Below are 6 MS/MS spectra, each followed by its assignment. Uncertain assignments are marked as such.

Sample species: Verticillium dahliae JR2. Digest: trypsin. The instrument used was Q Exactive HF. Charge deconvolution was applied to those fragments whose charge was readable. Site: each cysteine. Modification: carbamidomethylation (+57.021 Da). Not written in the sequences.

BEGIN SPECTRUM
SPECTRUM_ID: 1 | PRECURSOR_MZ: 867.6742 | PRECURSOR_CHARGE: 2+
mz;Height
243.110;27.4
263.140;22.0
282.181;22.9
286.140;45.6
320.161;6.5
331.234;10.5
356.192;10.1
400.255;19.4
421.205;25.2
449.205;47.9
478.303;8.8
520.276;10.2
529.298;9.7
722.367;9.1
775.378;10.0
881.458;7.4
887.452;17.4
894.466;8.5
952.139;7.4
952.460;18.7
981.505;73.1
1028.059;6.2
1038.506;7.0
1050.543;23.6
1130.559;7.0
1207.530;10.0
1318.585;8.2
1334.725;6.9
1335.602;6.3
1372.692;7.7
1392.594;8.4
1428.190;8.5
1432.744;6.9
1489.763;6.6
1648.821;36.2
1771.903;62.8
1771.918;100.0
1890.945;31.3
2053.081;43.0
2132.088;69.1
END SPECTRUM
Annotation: nothing assigned
Best hit: none found

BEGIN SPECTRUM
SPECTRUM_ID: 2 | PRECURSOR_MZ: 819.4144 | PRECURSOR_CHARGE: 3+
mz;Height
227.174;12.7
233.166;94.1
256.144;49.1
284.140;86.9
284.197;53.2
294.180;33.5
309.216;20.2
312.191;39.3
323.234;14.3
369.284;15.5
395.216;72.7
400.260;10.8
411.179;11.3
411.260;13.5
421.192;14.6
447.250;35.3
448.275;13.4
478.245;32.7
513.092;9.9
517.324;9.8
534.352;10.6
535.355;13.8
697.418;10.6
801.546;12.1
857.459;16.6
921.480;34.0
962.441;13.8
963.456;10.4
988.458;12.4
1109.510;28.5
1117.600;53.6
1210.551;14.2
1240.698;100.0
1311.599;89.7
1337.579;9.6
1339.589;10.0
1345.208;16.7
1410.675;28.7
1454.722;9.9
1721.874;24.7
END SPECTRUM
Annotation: nothing assigned
Best hit: none found

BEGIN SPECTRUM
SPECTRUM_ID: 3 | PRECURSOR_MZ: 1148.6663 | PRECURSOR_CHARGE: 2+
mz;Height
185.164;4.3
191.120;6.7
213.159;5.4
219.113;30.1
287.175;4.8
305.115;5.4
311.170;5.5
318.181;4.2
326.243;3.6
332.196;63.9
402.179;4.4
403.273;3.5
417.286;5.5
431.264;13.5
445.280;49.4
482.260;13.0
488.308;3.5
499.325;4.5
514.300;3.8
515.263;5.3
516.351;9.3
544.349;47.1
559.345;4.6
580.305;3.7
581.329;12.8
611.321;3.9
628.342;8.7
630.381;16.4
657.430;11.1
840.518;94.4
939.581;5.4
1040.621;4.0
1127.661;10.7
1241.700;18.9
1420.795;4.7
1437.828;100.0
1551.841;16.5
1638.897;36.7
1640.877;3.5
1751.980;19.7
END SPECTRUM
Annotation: nothing assigned
Best hit: unknown

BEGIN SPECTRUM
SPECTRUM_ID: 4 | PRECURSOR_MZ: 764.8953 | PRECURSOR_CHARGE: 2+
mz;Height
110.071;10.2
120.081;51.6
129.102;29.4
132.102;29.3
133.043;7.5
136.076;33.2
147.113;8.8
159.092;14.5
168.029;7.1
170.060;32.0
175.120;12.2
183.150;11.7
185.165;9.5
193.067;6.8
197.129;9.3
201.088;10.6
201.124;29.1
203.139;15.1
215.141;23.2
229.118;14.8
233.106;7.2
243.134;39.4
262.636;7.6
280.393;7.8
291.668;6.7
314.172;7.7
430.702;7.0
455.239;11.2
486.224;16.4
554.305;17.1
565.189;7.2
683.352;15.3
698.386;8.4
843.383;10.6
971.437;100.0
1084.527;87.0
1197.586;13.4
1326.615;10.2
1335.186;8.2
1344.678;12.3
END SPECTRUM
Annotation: nothing assigned
Best hit: none found

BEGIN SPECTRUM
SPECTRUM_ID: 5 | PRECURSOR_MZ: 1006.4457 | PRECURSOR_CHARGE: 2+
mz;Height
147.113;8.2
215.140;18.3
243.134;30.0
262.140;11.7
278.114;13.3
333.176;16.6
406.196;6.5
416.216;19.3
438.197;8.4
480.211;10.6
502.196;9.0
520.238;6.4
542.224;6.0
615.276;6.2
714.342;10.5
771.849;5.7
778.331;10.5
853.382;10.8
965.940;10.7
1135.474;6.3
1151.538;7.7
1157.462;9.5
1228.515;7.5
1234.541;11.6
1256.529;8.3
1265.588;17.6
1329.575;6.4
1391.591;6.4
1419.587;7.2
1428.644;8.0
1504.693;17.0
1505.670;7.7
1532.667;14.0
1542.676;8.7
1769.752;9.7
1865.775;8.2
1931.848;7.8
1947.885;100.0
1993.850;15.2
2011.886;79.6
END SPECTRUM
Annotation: nothing assigned
Best hit: none found

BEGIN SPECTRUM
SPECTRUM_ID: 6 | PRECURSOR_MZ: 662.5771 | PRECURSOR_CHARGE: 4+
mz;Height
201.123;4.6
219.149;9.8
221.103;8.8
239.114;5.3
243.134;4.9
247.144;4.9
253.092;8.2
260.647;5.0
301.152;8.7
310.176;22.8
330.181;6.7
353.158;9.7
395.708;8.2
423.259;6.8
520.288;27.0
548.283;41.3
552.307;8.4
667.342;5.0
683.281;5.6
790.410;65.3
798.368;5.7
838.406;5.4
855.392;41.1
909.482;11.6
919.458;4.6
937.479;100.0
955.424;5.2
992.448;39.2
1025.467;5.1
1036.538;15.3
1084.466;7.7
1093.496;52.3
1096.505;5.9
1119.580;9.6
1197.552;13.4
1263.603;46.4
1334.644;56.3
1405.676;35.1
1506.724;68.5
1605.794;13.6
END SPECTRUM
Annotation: nothing assigned
Best hit: no peptide assigned